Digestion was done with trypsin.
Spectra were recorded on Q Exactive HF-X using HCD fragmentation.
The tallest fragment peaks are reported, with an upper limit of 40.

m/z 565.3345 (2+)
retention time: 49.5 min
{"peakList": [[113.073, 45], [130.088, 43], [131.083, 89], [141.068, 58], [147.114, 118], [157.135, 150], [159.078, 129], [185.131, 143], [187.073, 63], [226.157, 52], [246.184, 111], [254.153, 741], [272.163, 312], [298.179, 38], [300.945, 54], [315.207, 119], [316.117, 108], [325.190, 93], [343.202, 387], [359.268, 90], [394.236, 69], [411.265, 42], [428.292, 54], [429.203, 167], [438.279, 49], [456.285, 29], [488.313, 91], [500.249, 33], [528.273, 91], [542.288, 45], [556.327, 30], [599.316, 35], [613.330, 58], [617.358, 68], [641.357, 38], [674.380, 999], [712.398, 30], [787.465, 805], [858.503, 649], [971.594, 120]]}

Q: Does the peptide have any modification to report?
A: No, there is none to report.

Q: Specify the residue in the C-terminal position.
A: Lysine, symbol K.

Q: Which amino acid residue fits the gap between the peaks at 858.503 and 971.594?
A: Gap of 113.091 observed, consistent with residue mass 113.084 for leucine or isoleucine (L/I).

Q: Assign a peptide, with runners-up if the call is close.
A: GTLAIGEELVK
Certainty: very strong, 99%

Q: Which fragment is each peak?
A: y6 (674.380), y7 (787.465), b3-H2O (254.153), y8 (858.503), b4 (343.202), b3 (272.163), internal IGEE (429.203), internal LA-CO (157.135), internal LA (185.131), b2 (159.078), y9 (971.594), a4 (315.207), y1 (147.114), y2 (246.184), internal GEE (316.117), b4-H2O (325.190), y4 (488.313), y3 (359.268), a2 (131.083), y7++ (394.236), y5 (617.358), internal GE (187.073), b2-H2O (141.068), a5 (428.292), b5-H2O (438.279), y1-NH3 (130.088), parent-H2O++ (556.327), b5 (456.285)

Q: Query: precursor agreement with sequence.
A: The theoretical m/z is 565.3268, which gives an error of +13.6 ppm.

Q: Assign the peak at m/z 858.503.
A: Peak m/z 858.503 -> y8: the last 8 residues (AIGEELVK), charge 1+.

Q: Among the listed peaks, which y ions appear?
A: y1, y2, y3, y4, y5, y6, y7, y8 and y9.